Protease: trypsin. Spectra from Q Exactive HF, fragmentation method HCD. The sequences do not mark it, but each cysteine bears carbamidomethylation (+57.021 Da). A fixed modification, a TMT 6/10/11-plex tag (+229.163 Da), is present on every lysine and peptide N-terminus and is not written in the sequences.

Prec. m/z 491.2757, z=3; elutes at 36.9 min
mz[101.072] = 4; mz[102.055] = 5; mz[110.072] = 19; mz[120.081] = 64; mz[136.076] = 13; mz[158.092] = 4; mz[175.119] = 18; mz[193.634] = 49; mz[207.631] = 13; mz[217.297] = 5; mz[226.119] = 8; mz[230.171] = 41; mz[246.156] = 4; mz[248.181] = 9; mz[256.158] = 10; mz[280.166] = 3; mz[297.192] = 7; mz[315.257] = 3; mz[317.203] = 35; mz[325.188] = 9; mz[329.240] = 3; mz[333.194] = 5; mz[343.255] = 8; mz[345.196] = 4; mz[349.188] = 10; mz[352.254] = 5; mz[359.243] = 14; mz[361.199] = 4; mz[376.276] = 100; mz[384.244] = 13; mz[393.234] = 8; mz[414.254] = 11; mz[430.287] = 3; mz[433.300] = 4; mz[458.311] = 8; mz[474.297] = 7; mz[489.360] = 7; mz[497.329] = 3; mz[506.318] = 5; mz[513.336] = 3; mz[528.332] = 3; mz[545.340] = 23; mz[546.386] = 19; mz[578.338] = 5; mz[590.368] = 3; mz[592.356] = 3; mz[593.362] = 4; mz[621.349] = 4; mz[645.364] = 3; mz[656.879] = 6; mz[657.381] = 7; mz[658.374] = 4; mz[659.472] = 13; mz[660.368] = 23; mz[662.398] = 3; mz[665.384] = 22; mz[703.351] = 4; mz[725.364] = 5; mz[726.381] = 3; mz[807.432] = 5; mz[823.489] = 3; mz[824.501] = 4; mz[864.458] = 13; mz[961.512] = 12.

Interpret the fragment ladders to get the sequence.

For the precursor at m/z 491.2757 in charge state 3+, the neutral mass is 1470.805 Da.

y series, C-terminal residue first, counted from water plus a proton (19.018):
y1 175.119: +156.101 = R
y2 246.156: +71.037 = A
y3 359.243: +113.087 = L/I
y4 458.311: +99.068 = V
y5 545.340: +87.029 = S
y6 660.368: +115.028 = D
y7 807.432: +147.064 = F
y8 864.458: +57.026 = G
y9 961.512: +97.054 = P
From the last y ion to the intact peptide (MH+): 510.30 = an unassigned stretch

b series (read from the N-terminus; start 1.007, a proton):
b1 317.203: +316.196 = S with the terminal +229.16
b2 414.254: +97.051 = P
b? 665.384: +251.130 = an unassigned stretch

Joining the ladders at b 414.254 and y 961.512: 97.05 = P

With a calculated mass of 1470.803 Da, SPPPGFDSVIAR is the matched peptide. The masses do not tell L from I, so that choice is not read from the ladders.

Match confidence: 99%
Fragment assignments:
* 120.081 = F immonium
* 230.171 = intact tag
* 317.203 = b1
* 660.368 = y6
* 545.340 = y5
* 665.384 = b5
* 175.119 = y1
* 359.243 = y3
* 864.458 = y8
* 961.512 = y9
* 414.254 = b2
* 349.188 = internal PPPG
* 458.311 = y4
* 807.432 = y7
* 246.156 = y2
* 158.092 = y1-NH3